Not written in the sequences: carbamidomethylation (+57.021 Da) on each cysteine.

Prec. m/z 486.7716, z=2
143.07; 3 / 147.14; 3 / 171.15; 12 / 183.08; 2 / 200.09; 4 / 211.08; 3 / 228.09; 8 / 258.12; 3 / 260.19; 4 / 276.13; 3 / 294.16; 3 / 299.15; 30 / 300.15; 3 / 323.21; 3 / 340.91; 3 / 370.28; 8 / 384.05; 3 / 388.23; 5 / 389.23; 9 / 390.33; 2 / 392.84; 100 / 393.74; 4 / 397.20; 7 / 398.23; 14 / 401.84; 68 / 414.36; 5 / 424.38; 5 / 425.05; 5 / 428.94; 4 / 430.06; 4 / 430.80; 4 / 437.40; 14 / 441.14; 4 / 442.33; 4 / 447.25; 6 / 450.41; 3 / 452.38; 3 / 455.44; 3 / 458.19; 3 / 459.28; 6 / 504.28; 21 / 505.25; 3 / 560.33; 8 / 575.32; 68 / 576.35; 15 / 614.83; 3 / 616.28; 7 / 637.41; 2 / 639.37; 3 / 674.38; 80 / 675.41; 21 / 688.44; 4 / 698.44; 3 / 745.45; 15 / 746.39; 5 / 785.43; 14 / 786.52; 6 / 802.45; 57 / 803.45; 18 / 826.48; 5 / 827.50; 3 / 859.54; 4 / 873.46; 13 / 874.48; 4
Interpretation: VAQVADLEK (secure, 99%)
Modified residues: none | Theoretical neutral mass: 971.5288 Da | Error: -0.1 ppm | Share of listed intensity explained: 79% | From protein: High affinity transport system protein (mhp371, Q600T3) | Protein positions: 45-53 | Precursor neutral mass: 971.529 Da | Residues the ladder does not order: none
Assigned peaks:
- a2, 143.07
- y1, 147.14
- b2, 171.15
- y2-18, 258.12
- y2, 276.13
- b3, 299.15
- a4, 370.28
- y3, 389.23
- y3 isotope, 390.33
- y7-18^2+, 392.84
- b4, 398.23
- y7^2+, 401.84
- y8^2+, 437.40
- y4, 504.28
- y4 isotope, 505.25
- y5, 575.32
- y5 isotope, 576.35
- y6, 674.38
- y6 isotope, 675.41
- y7-17, 785.43
- y7-17 isotope, 786.52
- y7, 802.45
- y7 isotope, 803.45
- b8, 826.48
- b8 isotope, 827.50
- y8, 873.46
- y8 isotope, 874.48

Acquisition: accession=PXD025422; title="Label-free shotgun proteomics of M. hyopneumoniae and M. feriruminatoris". The study's record names Mesomycoplasma hyopneumoniae 232 and Mycoplasma feriruminatoris. Conditions of this sample: strain: 232; material: cells; medium: Hayflick medium without glucose with 0.5% sodium pyruvate; time: 48 h growth. Peptides were produced with trypsin as the protease. Precursors were fragmented using CID; instrument: LTQ Orbitrap Velos. The fragment scans are low resolution (about ±0.5 m/z).